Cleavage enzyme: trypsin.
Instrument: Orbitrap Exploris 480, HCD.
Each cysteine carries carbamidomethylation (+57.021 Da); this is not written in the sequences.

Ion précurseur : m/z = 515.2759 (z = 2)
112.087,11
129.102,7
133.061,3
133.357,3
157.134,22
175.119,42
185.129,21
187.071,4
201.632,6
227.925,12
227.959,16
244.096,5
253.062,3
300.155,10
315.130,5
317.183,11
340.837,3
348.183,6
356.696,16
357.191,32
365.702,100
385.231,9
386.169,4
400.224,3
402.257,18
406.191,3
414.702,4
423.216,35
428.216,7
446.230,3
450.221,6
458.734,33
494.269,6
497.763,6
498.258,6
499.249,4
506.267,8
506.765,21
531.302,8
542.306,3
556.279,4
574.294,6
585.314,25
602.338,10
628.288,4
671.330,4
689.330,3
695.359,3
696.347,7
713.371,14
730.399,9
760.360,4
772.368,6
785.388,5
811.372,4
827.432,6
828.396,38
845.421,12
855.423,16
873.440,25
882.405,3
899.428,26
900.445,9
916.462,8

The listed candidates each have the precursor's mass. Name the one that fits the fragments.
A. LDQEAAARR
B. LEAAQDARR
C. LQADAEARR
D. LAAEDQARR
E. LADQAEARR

It's E: LADQAEARR.

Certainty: 99%
Peaks accounted for: 112.09 is imm. R-NH3; 157.13 is a2; 175.12 is y1; 185.13 is b2; 187.07 is internal AD; 300.16 is b3; 315.13 is internal ADQ; 356.70 is y6-H2O++; 357.19 is y6-NH3++; 365.70 is y6++; 385.23 is y3-NH3; 386.17 is internal ADQA; 402.26 is y3; 414.70 is y7-NH3++; 423.22 is y7++; 428.22 is b4; 450.22 is y8-NH3++; 458.73 is y8++; 499.25 is b5; 506.27 is parent-H2O++; 506.77 is parent-NH3++; 531.30 is y4; 585.31 is y5-NH3; 602.34 is y5; 628.29 is b6; 713.37 is y6-NH3; 730.40 is y6; 828.40 is y7-NH3; 845.42 is y7; 855.42 is b8; 899.43 is y8-NH3; 916.46 is y8